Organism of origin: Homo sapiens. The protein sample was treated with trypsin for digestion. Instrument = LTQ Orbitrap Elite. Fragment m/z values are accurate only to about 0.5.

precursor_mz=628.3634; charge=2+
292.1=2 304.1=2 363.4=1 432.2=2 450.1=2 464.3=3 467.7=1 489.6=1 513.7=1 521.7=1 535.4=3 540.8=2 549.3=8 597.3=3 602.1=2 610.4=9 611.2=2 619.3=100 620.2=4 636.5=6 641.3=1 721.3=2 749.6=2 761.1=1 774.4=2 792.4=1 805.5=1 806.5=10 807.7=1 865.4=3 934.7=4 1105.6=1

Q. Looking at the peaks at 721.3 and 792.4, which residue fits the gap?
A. The two peaks differ by 71.1; this matches alanine (A), residue mass 71.0.

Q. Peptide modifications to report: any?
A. Yes, it carries a SILAC label on K12.

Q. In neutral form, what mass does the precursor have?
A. Applying (m/z − 1.00728) × 2 yields 1254.712 Da.

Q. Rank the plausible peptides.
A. GTYQGLTATVLK[Label:2H(4)]
Probability: 99%
Next best: -

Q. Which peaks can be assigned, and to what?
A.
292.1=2[n/a] 304.1=2[b3-H2O] 363.4=1[n/a] 432.2=2[b4-H2O] 450.1=2[n/a] 464.3=3[y4] 467.7=1[n/a] 489.6=1[n/a] 513.7=1[n/a] 521.7=1[n/a] 535.4=3[y5] 540.8=2[n/a] 549.3=8[y10++] 597.3=3[n/a] 602.1=2[n/a] 610.4=9[n/a] 611.2=2[n/a] 619.3=100[prec-H2O++] 620.2=4[n/a] 636.5=6[y6] 641.3=1[n/a] 721.3=2[b7] 749.6=2[y7] 761.1=1[n/a] 774.4=2[b8-H2O] 792.4=1[b8] 805.5=1[n/a] 806.5=10[y8] 807.7=1[y8 isotope] 865.4=3[a9] 934.7=4[y9] 1105.6=1[b11]